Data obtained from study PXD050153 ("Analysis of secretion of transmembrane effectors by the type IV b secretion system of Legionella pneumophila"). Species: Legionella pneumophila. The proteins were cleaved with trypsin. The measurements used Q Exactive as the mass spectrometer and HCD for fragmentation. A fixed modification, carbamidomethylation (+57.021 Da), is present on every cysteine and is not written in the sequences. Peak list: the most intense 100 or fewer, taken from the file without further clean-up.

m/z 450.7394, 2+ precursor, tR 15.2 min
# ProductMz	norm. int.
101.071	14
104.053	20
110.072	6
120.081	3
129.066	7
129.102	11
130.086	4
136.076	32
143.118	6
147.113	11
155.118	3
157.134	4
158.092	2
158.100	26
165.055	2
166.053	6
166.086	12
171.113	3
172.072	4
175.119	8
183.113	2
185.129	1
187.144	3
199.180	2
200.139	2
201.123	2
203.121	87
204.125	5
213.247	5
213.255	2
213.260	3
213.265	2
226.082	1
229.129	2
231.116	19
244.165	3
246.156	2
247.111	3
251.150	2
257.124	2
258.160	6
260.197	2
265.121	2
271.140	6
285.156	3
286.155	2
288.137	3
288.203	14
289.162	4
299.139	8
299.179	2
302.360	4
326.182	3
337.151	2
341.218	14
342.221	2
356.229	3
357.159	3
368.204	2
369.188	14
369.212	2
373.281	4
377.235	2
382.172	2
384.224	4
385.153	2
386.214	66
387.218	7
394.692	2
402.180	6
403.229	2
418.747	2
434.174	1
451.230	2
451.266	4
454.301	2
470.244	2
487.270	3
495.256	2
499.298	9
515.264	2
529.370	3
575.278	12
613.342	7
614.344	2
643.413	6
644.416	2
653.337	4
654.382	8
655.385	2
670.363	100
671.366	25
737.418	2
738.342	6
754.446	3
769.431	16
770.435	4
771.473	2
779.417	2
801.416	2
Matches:
  MVGNIPGGR [secure]
Modifications: none | Molecular formula: C37H65N13O11S | Precursor mass error: -0.5 ppm | Explained intensity: 56% | Bond coverage: 7 of 8 | Protein match: Small ribosomal subunit protein uS14 (rpsN, Q5ZYN0) | Protein positions: 88-96 | Termini: one end was not made by the enzyme | Order not shown by the fragments: none
Peaks accounted for: 175.12 y1 | 289.16 y3 | 386.21 y4 | 499.30 y5 | 613.34 y6 | 670.36 y7 | 769.43 y8 | 231.12 b2 | 288.14 b3 | 402.18 b4 | 515.26 b5 | 158.09 y1-17 | 368.20 y4-18 | 369.19 y4-17 | 653.34 y7-17 | 385.15 b4-17 | 203.12 a2 | 487.27 a5 | 172.07 int GN | 271.14 int VGN | 285.16 int GNI | 384.22 int VGNI | 104.05 imm. M | 204.13 a2 isotope | 387.22 y4 isotope | 614.34 y6 isotope | 671.37 y7 isotope | 770.44 y8 isotope